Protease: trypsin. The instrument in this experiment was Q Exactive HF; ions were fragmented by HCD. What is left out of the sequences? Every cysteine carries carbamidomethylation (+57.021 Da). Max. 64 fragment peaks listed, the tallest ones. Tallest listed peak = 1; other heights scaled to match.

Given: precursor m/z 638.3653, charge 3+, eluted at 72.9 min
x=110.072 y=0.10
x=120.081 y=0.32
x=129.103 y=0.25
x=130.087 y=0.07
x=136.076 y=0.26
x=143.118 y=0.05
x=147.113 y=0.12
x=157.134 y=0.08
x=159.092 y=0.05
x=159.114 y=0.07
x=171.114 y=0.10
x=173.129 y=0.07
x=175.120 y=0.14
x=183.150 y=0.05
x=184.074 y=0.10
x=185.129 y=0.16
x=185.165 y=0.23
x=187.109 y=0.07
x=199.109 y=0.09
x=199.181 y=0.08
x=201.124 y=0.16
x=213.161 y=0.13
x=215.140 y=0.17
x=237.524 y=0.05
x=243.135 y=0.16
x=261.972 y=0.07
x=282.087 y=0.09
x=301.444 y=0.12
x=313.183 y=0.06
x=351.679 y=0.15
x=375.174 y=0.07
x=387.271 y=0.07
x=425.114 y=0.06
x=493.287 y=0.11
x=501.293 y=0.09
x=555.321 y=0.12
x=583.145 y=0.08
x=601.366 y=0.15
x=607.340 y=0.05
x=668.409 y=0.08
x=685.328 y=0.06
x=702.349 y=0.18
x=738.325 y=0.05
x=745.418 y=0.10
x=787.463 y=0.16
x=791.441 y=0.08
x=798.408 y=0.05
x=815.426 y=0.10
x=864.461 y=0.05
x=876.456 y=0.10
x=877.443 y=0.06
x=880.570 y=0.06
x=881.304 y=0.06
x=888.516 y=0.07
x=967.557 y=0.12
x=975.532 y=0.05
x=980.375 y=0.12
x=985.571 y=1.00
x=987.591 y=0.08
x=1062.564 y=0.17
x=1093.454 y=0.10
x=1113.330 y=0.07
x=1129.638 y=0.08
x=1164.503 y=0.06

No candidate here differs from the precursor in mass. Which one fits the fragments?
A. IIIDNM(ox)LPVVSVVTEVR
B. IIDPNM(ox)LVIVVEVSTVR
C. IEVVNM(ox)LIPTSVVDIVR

C. The b and y ion matches total 3 for A, 2 for B and 11 for C.

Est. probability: 0.99
Annotated peaks: y1+ 175.12; y3+ 387.27; y5+ 601.37; y7+ 787.46; y8+ 888.52; y9+ 985.57; y9++ 493.29; b2+ 243.14; b5+ 555.32; b6+ 702.35; b7+ 815.43; y9-H2O+ 967.56; b6-NH3+ 685.33; b7-NH3+ 798.41; a2+ 215.14